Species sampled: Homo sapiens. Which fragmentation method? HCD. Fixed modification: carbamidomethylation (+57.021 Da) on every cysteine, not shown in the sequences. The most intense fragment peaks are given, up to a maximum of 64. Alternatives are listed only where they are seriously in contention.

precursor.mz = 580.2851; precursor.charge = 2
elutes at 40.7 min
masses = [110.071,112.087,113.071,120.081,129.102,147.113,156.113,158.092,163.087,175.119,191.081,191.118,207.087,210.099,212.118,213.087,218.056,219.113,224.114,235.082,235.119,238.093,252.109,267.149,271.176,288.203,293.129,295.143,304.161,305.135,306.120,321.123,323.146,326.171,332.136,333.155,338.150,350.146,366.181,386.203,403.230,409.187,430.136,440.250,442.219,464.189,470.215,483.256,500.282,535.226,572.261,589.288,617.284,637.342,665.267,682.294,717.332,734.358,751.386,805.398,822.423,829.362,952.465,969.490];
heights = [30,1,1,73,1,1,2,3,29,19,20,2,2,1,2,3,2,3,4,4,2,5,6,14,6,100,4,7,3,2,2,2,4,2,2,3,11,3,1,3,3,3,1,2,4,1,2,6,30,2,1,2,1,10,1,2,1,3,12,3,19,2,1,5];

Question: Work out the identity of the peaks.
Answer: 175.119 y1 +R | 288.203 y2 +L | 403.230 y3 +D | 500.282 y4 +P | 637.342 y5 +H | 751.386 y6 +N | 822.423 y7 +A | 969.490 y8 +F | 191.081 b1 +[Carbamyl]-F | 338.150 b2 +F | 409.187 b3 +A | 158.092 y1-NH3 | 271.176 y2-NH3 | 386.203 y3-NH3 | 483.256 y4-NH3 | 734.358 y6-NH3 | 805.398 y7-NH3 | 952.465 y8-NH3 | 163.087 a1 | 191.118 internal FA-CO | 213.087 internal PD | 219.113 internal FA | 224.114 internal NH-CO | 235.119 internal HP | 252.109 internal NH | 323.146 internal ANH | 326.171 internal PDL | 333.155 internal FAN | 350.146 internal HPD | 464.189 internal NHPD | 470.215 internal FANH | 110.071 imm. H | 112.087 imm. R-NH3 | 120.081 imm. F

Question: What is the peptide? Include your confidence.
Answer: [Carbamyl]-FFANHPDLR (confidence 99%)

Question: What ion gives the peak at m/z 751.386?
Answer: What appears at m/z 751.386 is y6, namely the last 6 residues (NHPDLR), charge 1+.

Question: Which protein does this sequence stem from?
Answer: NADH dehydrogenase [ubiquinone] iron-sulfur protein 3, mitochondrial (NDUFS3, O75489), residues 177 to 185.

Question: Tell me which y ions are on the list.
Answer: y1, y2, y3, y4, y5, y6, y7 and y8.

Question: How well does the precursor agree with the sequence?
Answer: Since the calculated m/z is 580.2858, the error works out to -1.2 ppm.